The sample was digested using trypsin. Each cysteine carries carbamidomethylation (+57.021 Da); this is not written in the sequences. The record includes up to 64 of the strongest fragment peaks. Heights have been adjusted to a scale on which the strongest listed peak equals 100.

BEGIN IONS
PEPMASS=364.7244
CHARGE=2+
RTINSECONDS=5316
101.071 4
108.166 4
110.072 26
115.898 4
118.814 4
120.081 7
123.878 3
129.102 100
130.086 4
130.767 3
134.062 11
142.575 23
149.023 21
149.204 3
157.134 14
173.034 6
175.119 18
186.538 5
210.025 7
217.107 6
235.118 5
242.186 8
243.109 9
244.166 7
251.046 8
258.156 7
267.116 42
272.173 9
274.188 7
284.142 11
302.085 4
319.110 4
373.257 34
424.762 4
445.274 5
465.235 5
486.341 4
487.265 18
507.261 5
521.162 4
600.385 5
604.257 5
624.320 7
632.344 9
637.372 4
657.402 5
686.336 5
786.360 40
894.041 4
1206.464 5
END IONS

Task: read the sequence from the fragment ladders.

For the precursor at m/z 364.7244 in charge state 2+, the neutral mass is 727.434 Da.

y fragments, read from the C-terminus, starting with one water and one proton (19.018):
y1 175.119: +156.101 = R
y2 274.188: +99.069 = V
y3 373.257: +99.069 = V
y4 486.341: +113.084 = L/I
y5 600.385: +114.044 = N
y6 657.402: +57.017 = G
Remaining mass between the last y ion and MH+: 71.04 = A

With a calculated mass of 727.434 Da, AGNIVVR is the matched peptide. The steps do not tell L from I, so the letters chosen there are not shown by the ladders.

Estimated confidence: confident
Marked peaks: 101.071 (a2), 175.119 (y1), 243.109 (b3), 274.188 (y2), 373.257 (y3), 486.341 (y4), 600.385 (y5), 657.402 (y6)